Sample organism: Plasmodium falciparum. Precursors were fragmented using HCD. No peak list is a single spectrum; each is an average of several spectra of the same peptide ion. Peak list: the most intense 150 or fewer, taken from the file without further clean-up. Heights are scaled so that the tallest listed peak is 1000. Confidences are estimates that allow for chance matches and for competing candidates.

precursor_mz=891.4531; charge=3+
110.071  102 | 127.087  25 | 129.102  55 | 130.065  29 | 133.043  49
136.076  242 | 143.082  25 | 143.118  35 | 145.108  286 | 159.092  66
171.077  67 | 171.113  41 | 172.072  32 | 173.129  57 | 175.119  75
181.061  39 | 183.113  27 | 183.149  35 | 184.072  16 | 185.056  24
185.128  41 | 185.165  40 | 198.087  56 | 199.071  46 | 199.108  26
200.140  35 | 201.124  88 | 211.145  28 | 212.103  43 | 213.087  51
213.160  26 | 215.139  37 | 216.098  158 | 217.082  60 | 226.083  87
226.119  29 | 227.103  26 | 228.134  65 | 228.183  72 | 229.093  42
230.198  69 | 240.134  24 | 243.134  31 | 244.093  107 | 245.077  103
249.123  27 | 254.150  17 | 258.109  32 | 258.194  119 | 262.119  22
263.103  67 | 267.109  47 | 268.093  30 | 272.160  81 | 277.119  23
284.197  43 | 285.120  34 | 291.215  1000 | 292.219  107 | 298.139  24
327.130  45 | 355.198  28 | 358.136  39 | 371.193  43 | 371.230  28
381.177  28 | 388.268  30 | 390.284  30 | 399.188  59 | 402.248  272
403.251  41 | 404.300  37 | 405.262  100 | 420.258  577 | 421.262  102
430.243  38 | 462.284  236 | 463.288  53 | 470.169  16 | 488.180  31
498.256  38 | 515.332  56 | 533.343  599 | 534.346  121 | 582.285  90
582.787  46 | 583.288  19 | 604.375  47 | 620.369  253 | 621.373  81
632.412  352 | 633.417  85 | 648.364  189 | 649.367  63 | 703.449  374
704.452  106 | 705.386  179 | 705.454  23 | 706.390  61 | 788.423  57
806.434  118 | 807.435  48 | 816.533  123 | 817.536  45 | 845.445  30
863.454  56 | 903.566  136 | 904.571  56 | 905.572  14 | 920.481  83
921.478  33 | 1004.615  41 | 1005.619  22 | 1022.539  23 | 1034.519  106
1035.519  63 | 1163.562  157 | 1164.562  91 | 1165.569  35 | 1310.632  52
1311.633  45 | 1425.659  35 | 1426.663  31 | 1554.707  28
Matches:
* (itraq4)-LFGWGTGGNEFDENTSLAVIEK(itraq4), confident
Modifications: an iTRAQ 4-plex tag on the N-terminus and an iTRAQ 4-plex tag on K22 | Formula: C115[13C]6H182N28[15N]2O38 | Matched intensity: 80% | Residues whose order the peaks leave open: none
Assigned peaks:
mz,ion
291.22,y1
420.26,y2
533.34,y3
632.41,y4
703.45,y5
816.53,y6
903.57,y7
1004.62,y8
258.19,b1
405.26,b2
462.28,b3
648.36,b4
705.39,b5
806.43,b6
863.45,b7
920.48,b8
1034.52,b9
1163.56,b10
1310.63,b11
1425.66,b12
1554.71,b13
402.25,y2-H2O
515.33,y3-H2O
788.42,b6-H2O
845.45,b7-H2O
230.20,a1
620.37,a4
143.12,int(AV-CO)
171.11,int(AV)
172.07,int(GN)
173.13,int(SL-CO)
183.11,int(SL-H2O)
185.13,int(LA)
185.17,int(VI-CO)
198.09,int(NT-H2O)
201.12,int(SL)
213.16,int(VI)
215.14,int(IE-CO)
216.10,int(NT)
217.08,int(DE-CO)
226.08,int(NE-H2O)
229.09,int(GGN)
243.13,int(IE)
244.09,int(NE)
245.08,int(DE)
249.12,int(EF-CO)
254.15,int(SLA-H2O)
263.10,int(FD)
272.16,int(SLA)
277.12,int(EF)
284.20,int(LAV)
358.14,int(GGNE)
371.23,int(SLAV)
159.09,immonium W
145.11,tag ion
292.22,y1 13C
403.25,y2-H2O 13C
421.26,y2 13C
463.29,b3 13C
534.35,y3 13C
621.37,a4 13C
633.42,y4 13C
649.37,b4 13C
704.45,y5 13C
705.45,y5 13C2
706.39,b5 13C
807.44,b6 13C
817.54,y6 13C
904.57,y7 13C
905.57,y7 13C2
921.48,b8 13C
1005.62,y8 13C
1035.52,b9 13C
1164.56,b10 13C
1165.57,b10 13C2
1311.63,b11 13C
1426.66,b12 13C